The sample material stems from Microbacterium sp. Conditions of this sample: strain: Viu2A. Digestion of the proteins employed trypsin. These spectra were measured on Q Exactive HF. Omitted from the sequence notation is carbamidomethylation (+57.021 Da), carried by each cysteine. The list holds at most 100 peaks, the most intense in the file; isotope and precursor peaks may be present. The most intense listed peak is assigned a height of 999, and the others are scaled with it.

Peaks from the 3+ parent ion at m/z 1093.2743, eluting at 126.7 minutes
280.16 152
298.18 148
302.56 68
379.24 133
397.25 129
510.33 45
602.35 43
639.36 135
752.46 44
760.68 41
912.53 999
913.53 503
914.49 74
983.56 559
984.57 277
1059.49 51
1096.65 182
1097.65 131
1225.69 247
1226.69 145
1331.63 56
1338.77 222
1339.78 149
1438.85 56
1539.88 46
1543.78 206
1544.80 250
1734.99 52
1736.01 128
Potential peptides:
1. LGMTQVWNESGKLVPVTVIELAPNVVTQVR, 0.90
PTMs: none; Elemental formula: C147H245N39O43S; Theoretical neutral mass: 3276.7904 Da; Error: +3.2 ppm; Matched intensity: 81%; Bonds covered: 8 of 29; Source protein: Large ribosomal subunit protein uL3 (rplC, A0AAJ5V914); Protein positions: 17-46; Order not fixed by the main ion series: L1-E9, S10-K12, L13-V14, P15-V18, P23-R30
Assignments: int(PVT-H2O) (280.16) | int(PVT) (298.18) | int(VPVT) (397.25) | int(PVTVI) (510.33) | y8 (912.53) | y8 isotope (913.53) | y9 (983.56) | y9 isotope (984.57) | b9 (1059.49) | y10 (1096.65) | y10 isotope (1097.65) | y11 (1225.69) | y11 isotope (1226.69) | b12 (1331.63) | y12 (1338.77) | y12 isotope (1339.78) | b14 (1543.78) | y16 (1734.99)